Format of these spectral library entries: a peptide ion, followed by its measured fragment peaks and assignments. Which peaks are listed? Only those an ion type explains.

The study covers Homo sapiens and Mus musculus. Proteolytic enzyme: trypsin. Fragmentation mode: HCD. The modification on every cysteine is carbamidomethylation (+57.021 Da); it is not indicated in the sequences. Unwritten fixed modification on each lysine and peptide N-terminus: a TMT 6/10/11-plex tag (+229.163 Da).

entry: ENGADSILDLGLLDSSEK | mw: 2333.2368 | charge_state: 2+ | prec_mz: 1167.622
230.169 / 1000 [intact tag], 331.217 / 134 [a1], 359.212 / 350 [b1], 376.275 / 510 [y1], 445.259 / 55 [a2]
473.255 / 188 [b2], 505.318 / 199 [y2], 530.274 / 177 [b3], 573.318 / 146 [a4], 592.349 / 206 [y3]
601.313 / 167 [b4], 679.381 / 732 [y4], 716.340 / 924 [b5], 775.378 / 63 [a6], 785.358 / 59 [b6-H2O]
794.408 / 231 [y5], 803.371 / 502 [b6], 898.449 / 92 [b7-H2O], 907.488 / 249 [y6], 916.452 / 309 [b7]
1001.551 / 59 [a8], 1020.577 / 73 [y7], 1029.539 / 173 [b8], 1077.594 / 290 [y8], 1127.536 / 71 [b9-NH3]
1144.564 / 702 [b9], 1158.616 / 112 [prec-H2O++], 1190.678 / 366 [y9], 1257.647 / 157 [b10], 1305.700 / 167 [y10]
1314.659 / 117 [b11], 1418.792 / 116 [y11], 1427.756 / 86 [b12], 1618.907 / 161 [y13], 1655.857 / 81 [b14]
Probability: 99%

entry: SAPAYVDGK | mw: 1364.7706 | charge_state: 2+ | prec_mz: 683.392
141.102 / 36 [int(AP-CO)], 169.097 / 79 [int(AP)], 230.170 / 1000 [intact tag], 289.207 / 174 [a1], 317.202 / 538 [b1]
332.160 / 86 [int(PAY)], 360.244 / 362 [a2], 370.228 / 71 [b2-H2O], 376.275 / 192 [y1], 388.239 / 599 [b2]
431.227 / 28 [int(PAYV)], 433.297 / 962 [y2], 485.292 / 49 [b3], 528.334 / 70 [a4], 546.255 / 59 [int(PAYVD)]
548.324 / 274 [y3], 556.329 / 168 [b4], 647.391 / 176 [y4], 674.384 / 89 [prec-H2O++], 691.396 / 104 [a5]
719.392 / 194 [b5], 790.462 / 31 [a6], 810.456 / 133 [y5], 818.460 / 91 [b6], 881.489 / 76 [y6]
933.487 / 261 [b7], 978.544 / 405 [y7], 990.502 / 39 [b8], 1049.579 / 89 [y8]
Probability: 99%

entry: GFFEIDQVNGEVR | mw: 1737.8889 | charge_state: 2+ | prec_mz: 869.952
158.092 / 77 [y1-NH3], 175.119 / 486 [y1], 230.170 / 1000 [intact tag], 244.093 / 68 [int(DQ)], 257.161 / 150 [y2-NH3]
259.197 / 123 [a1], 274.187 / 508 [y2], 287.191 / 351 [b1], 301.115 / 84 [int(NGE)], 406.264 / 263 [a2]
434.259 / 277 [b2], 460.250 / 70 [y4], 553.332 / 118 [a3], 557.269 / 98 [y5-NH3], 574.294 / 75 [y5]
581.328 / 156 [b3], 682.372 / 96 [a4], 710.368 / 476 [b4], 784.403 / 120 [y7-NH3], 801.417 / 628 [y7]
823.451 / 145 [b5], 899.424 / 53 [y8-NH3], 938.476 / 330 [b6], 1029.534 / 113 [y9], 1066.537 / 170 [b7]
Probability: 99%

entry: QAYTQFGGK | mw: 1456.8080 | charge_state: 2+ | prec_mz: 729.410
230.169 / 1000 [intact tag], 330.232 / 189 [a1], 358.228 / 482 [b1], 376.274 / 193 [y1], 401.270 / 115 [a2]
429.265 / 286 [b2], 433.295 / 132 [y2], 490.318 / 284 [y3], 592.327 / 174 [b3], 637.381 / 177 [y4]
693.379 / 87 [b4], 748.416 / 64 [y5-NH3], 821.434 / 101 [b5], 866.493 / 124 [y6], 867.496 / 133 [y6 isotope]
Probability: 99%

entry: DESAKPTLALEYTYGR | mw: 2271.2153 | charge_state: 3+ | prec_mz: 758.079
136.074 / 123 [immonium Y], 158.091 / 54 [y1-NH3], 175.117 / 231 [y1], 230.168 / 1000 [intact tag], 317.200 / 308 [a1]
345.195 / 151 [b1], 378.172 / 68 [y3-NH3], 474.240 / 93 [b2], 495.284 / 379 [b5++], 594.334 / 134 [b7++]
632.307 / 133 [b4], 650.876 / 178 [b8++], 659.308 / 191 [y5], 686.392 / 282 [b9++], 742.932 / 294 [b10++]
807.450 / 318 [b11++], 899.992 / 75 [y14++], 901.445 / 77 [y7], 930.495 / 102 [b13-H2O++], 964.514 / 80 [y15++]
972.476 / 189 [y8], 1049.540 / 90 [b15++], 1085.562 / 86 [y9], 1186.603 / 60 [y10], 1283.646 / 387 [y11]
Probability: 99%